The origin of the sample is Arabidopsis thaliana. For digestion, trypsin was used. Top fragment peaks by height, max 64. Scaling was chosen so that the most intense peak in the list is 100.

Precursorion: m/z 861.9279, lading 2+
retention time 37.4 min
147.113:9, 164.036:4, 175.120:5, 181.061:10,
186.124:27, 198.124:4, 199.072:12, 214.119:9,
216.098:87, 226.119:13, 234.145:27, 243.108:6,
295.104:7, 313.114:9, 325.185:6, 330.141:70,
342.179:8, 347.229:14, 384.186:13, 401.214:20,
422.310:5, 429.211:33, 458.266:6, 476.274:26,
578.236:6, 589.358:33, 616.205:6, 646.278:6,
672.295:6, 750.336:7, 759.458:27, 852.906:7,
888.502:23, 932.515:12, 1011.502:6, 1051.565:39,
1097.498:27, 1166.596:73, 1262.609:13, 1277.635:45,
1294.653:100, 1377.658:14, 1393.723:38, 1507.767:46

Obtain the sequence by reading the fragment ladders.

Precursor m/z 861.9279 at 2+ works out to 1721.841 Da neutral mass.

The y series goes from the C-terminus, and its starting value is water plus a proton (19.018):
y1 147.113: +128.095 = K
y2 234.145: +87.032 = S
y3 347.229: +113.084 = L/I
y4 476.274: +129.045 = E
y5 589.358: +113.084 = L/I
y7 759.458: +170.100 = a gap (could be A + V, or G + L/I, in either order)
y8 888.502: +129.044 = E
y9 1051.565: +163.063 = Y
y10 1166.596: +115.031 = D
y11 1294.653: +128.057 = Q
y12 1393.723: +99.070 = V
y13 1507.767: +114.044 = N
Difference between MH+ and the last y ion: 215.08 = a gap (could be N + T, or Q + S, in either order)

b ladder, read from the N-terminal end, beginning with a proton (1.007):
b2 216.098: +215.091 = a gap (could be N + T, or Q + S, in either order)
b3 330.141: +114.043 = N
b4 429.211: +99.070 = V
b6 672.295: +243.084 = a gap (could be D + Q, or E + N, or G + W, in either order)

The steps fix <215.091>NVQDYE<170.100>LELSK, where a mass stands for residues that they leave open. L stands for leucine or isoleucine, which have the same mass.

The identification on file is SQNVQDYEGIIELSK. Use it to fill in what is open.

215.091: SQ, 215.091 by calculation
170.100: GI, 170.106 by calculation
Whole peptide: calculated 1721.847 Da, measured 1721.841.

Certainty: 99%
Ions assigned: y1 at 147.113, int. NV-CO at 186.124, b2-NH3 at 199.072, int. NV at 214.119, b2 at 216.098, y2 at 234.145, int. QN at 243.108, b3-NH3 at 313.114, b3 at 330.141, int. QNV at 342.179, y3 at 347.229, a4 at 401.214, b4 at 429.211, y4-H2O at 458.266, y4 at 476.274, y5 at 589.358, b6 at 672.295, y7 at 759.458, y8 at 888.502, y9 at 1051.565, y10 at 1166.596, y11-NH3 at 1277.635, y11 at 1294.653, y12 at 1393.723, y13 at 1507.767